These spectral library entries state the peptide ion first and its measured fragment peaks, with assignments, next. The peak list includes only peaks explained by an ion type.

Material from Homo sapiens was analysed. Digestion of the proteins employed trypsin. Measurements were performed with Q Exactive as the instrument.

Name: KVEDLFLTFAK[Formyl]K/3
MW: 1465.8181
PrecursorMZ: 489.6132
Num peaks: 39
147.1123 9 y1
187.1438 7 LT-CO internal
197.1280 1 LT-H2O internal
200.1395 1 AK[Formyl]-CO internal
201.1230 15 VE-CO internal
215.1391 5 LT internal
219.1122 1 FA internal
221.1279 13 TF-CO internal
228.1338 9 AK[Formyl] internal
229.1169 1 VE internal
245.0765 3 ED internal
249.1220 14 TF internal
261.1579 7 y4²⁺
285.1916 2 y2-H2O
303.2029 35 y2
320.1604 3 TFA internal
344.1437 4 VED internal
357.2133 5 b3
358.1603 8 EDL internal
374.2395 55 y3
375.2019 7 FAK[Formyl] internal
454.2274 4 b4-H2O
472.2448 11 b4
476.2532 3 TFAK[Formyl] internal
505.2300 9 EDLF internal
521.3073 64 y4
557.3311 7 a5
567.3080 6 b5-H2O
585.3226 55 b5
605.3350 1 y5-NH3
622.3550 100 y5
704.3997 20 a6
714.3849 5 b6-H2O
717.4288 13 y6-H2O
732.3907 74 b6
735.4364 25 y6
845.4821 18 b7
864.5038 9 y7-H2O
865.4721 6 y7-NH3
Match probability: 90%